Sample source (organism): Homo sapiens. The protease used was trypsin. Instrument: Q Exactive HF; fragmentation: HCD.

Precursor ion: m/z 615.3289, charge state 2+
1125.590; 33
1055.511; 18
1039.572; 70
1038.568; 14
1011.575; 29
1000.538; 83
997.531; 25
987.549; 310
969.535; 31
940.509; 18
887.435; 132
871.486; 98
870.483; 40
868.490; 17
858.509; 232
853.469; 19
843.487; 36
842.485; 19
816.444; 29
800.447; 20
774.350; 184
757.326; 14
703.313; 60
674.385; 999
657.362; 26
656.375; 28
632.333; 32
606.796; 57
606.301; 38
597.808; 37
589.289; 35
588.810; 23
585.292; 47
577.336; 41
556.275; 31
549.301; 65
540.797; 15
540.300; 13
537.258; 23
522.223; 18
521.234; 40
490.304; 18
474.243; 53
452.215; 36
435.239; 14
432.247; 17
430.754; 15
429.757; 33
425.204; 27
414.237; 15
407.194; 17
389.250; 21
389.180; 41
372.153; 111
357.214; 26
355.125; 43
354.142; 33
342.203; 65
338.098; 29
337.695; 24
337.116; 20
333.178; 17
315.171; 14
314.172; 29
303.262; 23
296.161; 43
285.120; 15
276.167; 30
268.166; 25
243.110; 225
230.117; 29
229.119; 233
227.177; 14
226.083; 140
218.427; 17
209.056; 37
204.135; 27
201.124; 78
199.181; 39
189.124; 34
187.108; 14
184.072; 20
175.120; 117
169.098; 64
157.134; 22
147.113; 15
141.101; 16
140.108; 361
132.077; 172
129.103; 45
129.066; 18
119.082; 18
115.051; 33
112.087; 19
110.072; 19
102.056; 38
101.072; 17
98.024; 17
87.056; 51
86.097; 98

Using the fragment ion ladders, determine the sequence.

At charge 2+, a precursor m/z of 615.3289 gives a neutral mass of 1228.643 Da.

The y ions, taken from the C-terminus, build up from water plus a proton (19.018):
y1 175.120: +156.102 = R
y2 276.167: +101.047 = T
y3 389.250: +113.083 = L/I
y4 490.304: +101.054 = T
y5 577.336: +87.032 = S
y6 674.385: +97.049 = P
y? 858.509: +184.124 = a gap that fits A + L/I (order open)
y? 987.549: +129.040 = E
Remainder from the last y ion to MH+: 242.10 = a gap that fits N + Q (order open)

The b ladder begins at 1.007 (a proton) and is read from the N-terminus:
b2 243.110: +242.103 = a gap that fits N + Q (order open)
b3 372.153: +129.043 = E
b? 556.275: +184.122 = a gap that fits A + L/I (order open)

What the steps support is <242.103>E<184.122>PSTLTR; they leave the rest open. Any L could be I.

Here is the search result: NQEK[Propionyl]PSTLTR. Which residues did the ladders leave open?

NQ weighs 242.102, for the gap of 242.103.
K[Propionyl] weighs 184.121, for the gap of 184.122.
Peptide mass: 1228.641 Da (calculated).

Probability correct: 90%
Peaks accounted for: imm. L/I (86.097); a1 (87.056); imm. Q (101.072); imm. E (102.056); imm. R-NH3 (112.087); y1 (175.120); b2-NH3 (226.083); b2 (243.110); y2 (276.167); internal-EK[Propionyl]-H2O (296.161); internal-EK[Propionyl] (314.172); y6++ (337.695); b3-H2O (354.142); b3-NH3 (355.125); b3 (372.153); y3 (389.250); y7++ (429.757); y4 (490.304); y9-H2O++ (549.301); b4 (556.275); y5 (577.336); y6-H2O (656.375); y6-NH3 (657.362); y6 (674.385); y7 (858.509); y8-H2O (969.535); y8 (987.549)